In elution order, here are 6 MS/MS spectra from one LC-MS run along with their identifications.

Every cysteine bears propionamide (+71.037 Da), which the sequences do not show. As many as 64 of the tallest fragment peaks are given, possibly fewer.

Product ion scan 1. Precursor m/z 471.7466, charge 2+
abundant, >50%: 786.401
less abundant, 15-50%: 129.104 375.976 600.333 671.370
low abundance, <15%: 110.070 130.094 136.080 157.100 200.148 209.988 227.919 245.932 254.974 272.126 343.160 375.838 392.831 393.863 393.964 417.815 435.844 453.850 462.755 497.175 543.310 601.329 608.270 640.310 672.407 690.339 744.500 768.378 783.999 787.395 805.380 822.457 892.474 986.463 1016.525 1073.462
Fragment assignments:
* 543.31 = y5
* 600.33 = y6
* 671.37 = y7
* 786.40 = y8
* 157.10 = b2
* 272.13 = b3
* 343.16 = b4
* 768.38 = y8-H2O
* 608.27 = b7-H2O
* 129.10 = a2
Proposed peptide: GVDAGPEGLK [very likely]
Calculated mass: 941.4818 Da

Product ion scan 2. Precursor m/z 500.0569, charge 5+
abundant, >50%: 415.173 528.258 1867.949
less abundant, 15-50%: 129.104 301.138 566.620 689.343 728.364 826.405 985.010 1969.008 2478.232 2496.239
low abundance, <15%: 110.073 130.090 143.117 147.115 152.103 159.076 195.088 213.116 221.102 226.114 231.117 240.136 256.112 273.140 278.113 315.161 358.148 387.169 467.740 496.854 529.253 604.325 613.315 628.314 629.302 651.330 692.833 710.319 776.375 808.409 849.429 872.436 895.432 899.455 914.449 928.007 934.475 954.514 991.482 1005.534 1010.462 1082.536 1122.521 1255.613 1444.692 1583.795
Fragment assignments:
* 147.12 = y1
* 689.34 = y6
* 826.41 = y7
* 954.51 = y8
* 1255.61 = y11
* 628.31 = y11++
* 692.83 = y12++
* 728.36 = y13++
* 1583.80 = y14
* 849.43 = y15++
* 566.62 = y15+++
* 604.33 = y16+++
* 1867.95 = y17
* 934.48 = y17++
* 1969.01 = y18
* 985.01 = y18++
* 358.15 = b3
* 415.17 = b4
* 528.26 = b5
* 629.30 = b6
* 315.16 = b6++
* 808.41 = y7-H2O
* 895.43 = b9-H2O
* 273.14 = a2
* 2496.24 = precursor
* 159.08 = internal-TG
* 195.09 = internal-HG
* 278.11 = internal-YGG
* 110.07 = H immonium
Proposed peptide: HYGGLTGLNKAETAEKHGEEQVK [near certain]
Calculated mass: 2495.2405 Da; From protein: Phosphoglycerate mutase (pgam2, A0A8P4GI10); Position in protein: 92-114; Protein's organism: Dicentrarchus labrax

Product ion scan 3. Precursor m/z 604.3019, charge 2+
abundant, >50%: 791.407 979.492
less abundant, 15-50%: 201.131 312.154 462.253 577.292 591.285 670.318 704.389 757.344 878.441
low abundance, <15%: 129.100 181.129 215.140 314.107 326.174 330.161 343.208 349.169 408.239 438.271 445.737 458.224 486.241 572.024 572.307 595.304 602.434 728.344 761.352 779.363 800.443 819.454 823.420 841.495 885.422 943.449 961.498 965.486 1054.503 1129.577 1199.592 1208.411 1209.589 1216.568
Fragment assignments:
* 349.17 = y2
* 462.25 = y3
* 591.29 = y4
* 704.39 = y5
* 791.41 = y6
* 878.44 = y7
* 979.49 = y8
* 330.16 = b3
* 312.15 = b3-H2O
* 728.34 = b7-H2O
* 595.30 = precursor-H2O++
Proposed peptide: EVTSSIELCR [near certain]
Calculated mass: 1206.5914 Da

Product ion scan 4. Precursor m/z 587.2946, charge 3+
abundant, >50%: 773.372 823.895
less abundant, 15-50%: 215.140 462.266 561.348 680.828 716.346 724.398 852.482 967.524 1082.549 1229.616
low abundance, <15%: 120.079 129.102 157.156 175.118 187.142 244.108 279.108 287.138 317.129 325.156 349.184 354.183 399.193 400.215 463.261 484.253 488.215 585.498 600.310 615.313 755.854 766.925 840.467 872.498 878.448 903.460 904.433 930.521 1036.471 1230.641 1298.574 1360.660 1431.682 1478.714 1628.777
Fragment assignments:
* 175.12 = y1
* 349.18 = y3
* 462.27 = y4
* 724.40 = y6
* 852.48 = y7
* 967.52 = y8
* 1082.55 = y9
* 1229.62 = y10
* 615.31 = y10++
* 1360.66 = y11
* 680.83 = y11++
* 1431.68 = y12
* 716.35 = y12++
* 773.37 = y13++
* 823.90 = y14++
* 215.14 = b2
* 400.22 = b4
* 1036.47 = b9
* 354.18 = y6-NH3++
* 1628.78 = y14-H2O
* 187.14 = a2
* 317.13 = internal-NAM
* 120.08 = F immonium
Proposed peptide: ITNAMFDDKYVLSSR [near certain]
Calculated mass: 1758.8611 Da; From protein: Creatine kinase S-type, mitochondrial (ckmt2a, A0A8C4E240); Position in protein: 169-183; Protein's organism: Dicentrarchus labrax

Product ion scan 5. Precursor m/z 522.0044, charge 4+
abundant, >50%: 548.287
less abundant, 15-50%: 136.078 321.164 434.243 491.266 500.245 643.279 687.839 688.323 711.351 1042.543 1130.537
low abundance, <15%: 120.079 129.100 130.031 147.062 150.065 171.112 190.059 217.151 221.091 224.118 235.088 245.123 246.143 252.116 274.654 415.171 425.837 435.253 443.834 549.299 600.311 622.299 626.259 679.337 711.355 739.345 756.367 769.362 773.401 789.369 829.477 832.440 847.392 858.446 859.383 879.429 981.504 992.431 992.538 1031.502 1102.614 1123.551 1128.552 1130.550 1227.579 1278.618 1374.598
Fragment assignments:
* 321.16 = y2
* 434.24 = y3
* 491.27 = y4
* 548.29 = y5
* 711.35 = y6
* 415.17 = b3
* 643.28 = b5
* 756.37 = b6
* 500.25 = b8++
* 1130.54 = b9
* 1227.58 = b10
* 687.84 = b11++
* 769.36 = b12++
* 626.26 = b5-NH3
* 739.35 = b6-NH3
* 789.37 = b13-NH3++
* 224.12 = a2
* 171.11 = internal-GL
* 221.09 = internal-YG
* 120.08 = F immonium
* 136.08 = Y immonium
Proposed peptide: NHYLDLKDMPFYGGLCK [near certain]
Calculated mass: 2083.9860 Da; From protein: Nucleoside diphosphate kinase B (LOC127374644, A0A8C4HBL2); Position in protein: 47-63; Protein's organism: Dicentrarchus labrax

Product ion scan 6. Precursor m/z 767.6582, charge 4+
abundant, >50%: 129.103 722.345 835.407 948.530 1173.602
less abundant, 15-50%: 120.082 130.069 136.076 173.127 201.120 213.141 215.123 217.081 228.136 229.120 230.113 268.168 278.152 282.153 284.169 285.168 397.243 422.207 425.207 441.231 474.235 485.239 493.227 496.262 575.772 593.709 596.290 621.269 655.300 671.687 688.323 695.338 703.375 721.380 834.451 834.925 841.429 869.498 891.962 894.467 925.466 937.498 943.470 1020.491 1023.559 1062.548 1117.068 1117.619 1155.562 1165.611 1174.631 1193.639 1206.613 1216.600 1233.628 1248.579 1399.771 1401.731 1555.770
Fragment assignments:
* 278.15 = y2
* 722.35 = y6
* 835.41 = y7
* 1062.55 = y9
* 1555.77 = y13
* 834.93 = y14++
* 1206.61 = y21++
* 201.12 = b2
* 1173.60 = b11
* 1399.77 = b13
* 129.10 = y1-H2O
* 397.24 = b4-H2O
* 869.50 = b8-NH3
* 173.13 = a2
* 136.08 = Y immonium
Proposed peptide: LSLTLKTEDGDILLDYSKNLITDEVMK [very likely]
Calculated mass: 3066.6046 Da

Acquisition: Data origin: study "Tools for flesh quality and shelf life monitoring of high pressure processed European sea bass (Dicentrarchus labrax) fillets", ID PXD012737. The sample material stems from Dicentrarchus labrax. Myofibrillar (Tris/DTT/SDS) or sarcoplasmic (Tris) muscle extracts, acrylamide alkylation, short-GeLC in-gel trypsin digestion, C18 cleanup; nanoLC ChromXP C18 45 min gradient, TripleTOF 5600, IDA library of pooled mixture then SWATH per pool. Sample conditions: run type: pooled QC. Digested with trypsin. The mass spectrometer used for acquisition was TripleTOF 5600.